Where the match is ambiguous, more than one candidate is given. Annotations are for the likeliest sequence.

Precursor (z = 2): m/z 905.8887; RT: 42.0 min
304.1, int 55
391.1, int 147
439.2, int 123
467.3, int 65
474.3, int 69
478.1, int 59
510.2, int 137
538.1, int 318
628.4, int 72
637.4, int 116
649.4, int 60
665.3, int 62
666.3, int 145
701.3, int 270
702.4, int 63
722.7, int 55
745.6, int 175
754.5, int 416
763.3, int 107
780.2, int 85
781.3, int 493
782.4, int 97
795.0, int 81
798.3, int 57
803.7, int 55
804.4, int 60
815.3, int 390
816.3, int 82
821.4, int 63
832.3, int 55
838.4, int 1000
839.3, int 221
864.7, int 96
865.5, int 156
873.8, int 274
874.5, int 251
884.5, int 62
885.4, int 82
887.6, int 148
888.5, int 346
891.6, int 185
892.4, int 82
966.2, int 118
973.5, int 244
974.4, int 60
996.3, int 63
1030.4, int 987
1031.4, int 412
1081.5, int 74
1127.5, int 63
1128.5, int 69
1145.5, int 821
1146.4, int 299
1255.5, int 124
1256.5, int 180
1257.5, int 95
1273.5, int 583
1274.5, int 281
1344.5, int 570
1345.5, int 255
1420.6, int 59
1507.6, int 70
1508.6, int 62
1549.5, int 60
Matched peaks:
y3 +ESR	391.1
y4 +M[Oxidation]	538.1
y5 +Y	701.3
y6 +N	815.3
y8 +AS	973.5
y9 +G	1030.4
y10 +D	1145.5
y11 +Q	1273.5
y11^2	637.4
y12 +A	1344.5
y13 +Y	1507.6
y13^2	754.5
y14^2 +V	803.7
y15^2 +G	832.3
b3 +FGV	304.1
b4 +Y	467.3
b6 +AQ	666.3
b7 +D	781.3
b8 +G	838.4
b10 +AS	996.3
b13 +NYM[Oxidation]	1420.6
b14 +E	1549.5
y6-NH3	798.3
y7-NH3	885.4
y8-H2O^2	478.1
y10-H2O	1127.5
y10-NH3	1128.5
y11-H2O^2	628.4
y14-H2O^2	795.0
b6-NH3	649.4
b7-H2O	763.3
b8-NH3	821.4
b12-H2O	1255.5
a4	439.2
a5	510.2
b12-NH3 or y11-NH3	1256.5
y5+i	702.4
b7+i	782.4
y6+i	816.3
b8+i	839.3
y8+i	974.4
y9+i	1031.4
y10+i	1146.4
y11+i	1274.5
y12+i	1345.5
y13+i	1508.6
Best candidate: FGVYAQDGASNYM[Oxidation]ESR (near certain, 99%)
Modified residues: oxidation on M13 | Elemental formula: C77H111N21O28S | Theoretical neutral mass: 1809.7628 Da | Precursor error: +0.0 ppm | Bond coverage: 13 of 15 | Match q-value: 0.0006 | Precursor neutral mass: 1809.763 Da | Order not shown by the fragments: A9-S10, S15-R16

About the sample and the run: The digest was prepared with trypsin. Setup: LTQ Orbitrap Velos, CID. Fragment m/z values are accurate only to about 0.5.